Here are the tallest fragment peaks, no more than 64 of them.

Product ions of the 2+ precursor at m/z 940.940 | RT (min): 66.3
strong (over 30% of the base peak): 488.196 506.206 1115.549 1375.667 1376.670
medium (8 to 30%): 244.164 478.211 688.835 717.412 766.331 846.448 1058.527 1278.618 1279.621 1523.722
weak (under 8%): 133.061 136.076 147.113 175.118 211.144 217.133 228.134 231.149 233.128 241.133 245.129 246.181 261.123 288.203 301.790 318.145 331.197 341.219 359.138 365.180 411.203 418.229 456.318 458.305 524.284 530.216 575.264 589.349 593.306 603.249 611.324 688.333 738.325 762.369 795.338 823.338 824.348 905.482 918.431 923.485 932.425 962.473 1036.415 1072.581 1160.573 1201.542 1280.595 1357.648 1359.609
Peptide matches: {"C(pyrocam)SKFPYGPDEQMGIIR": "moderate, 70%"}
Observed mass: 1879.865 Da
Peak annotations: {"175.12": "y1+", "288.20": "y2+", "458.31": "y4+", "589.35": "y5+", "717.41": "y6+", "846.45": "y7+", "1058.53": "y9+", "1115.55": "y10+", "1278.62": "y11+", "1375.67": "y12+", "688.33": "y12++", "359.14": "b3+", "506.21": "b4+", "766.33": "b6+", "823.34": "b7+", "1357.65": "y12-H2O+", "488.20": "b4-H2O+", "478.21": "a4+", "738.33": "a6+", "932.43": "precursor-NH3++", "217.13": "int FP-CO", "233.13": "int PY-CO", "245.13": "int FP", "261.12": "int PY", "318.15": "int PYG", "136.08": "imm(Y)", "1279.62": "y11+ isotope", "1376.67": "y12+ isotope"}

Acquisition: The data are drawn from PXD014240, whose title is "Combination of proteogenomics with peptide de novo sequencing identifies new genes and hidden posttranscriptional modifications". The origin of the sample is Sordaria macrospora. The enzyme used for digestion was trypsin.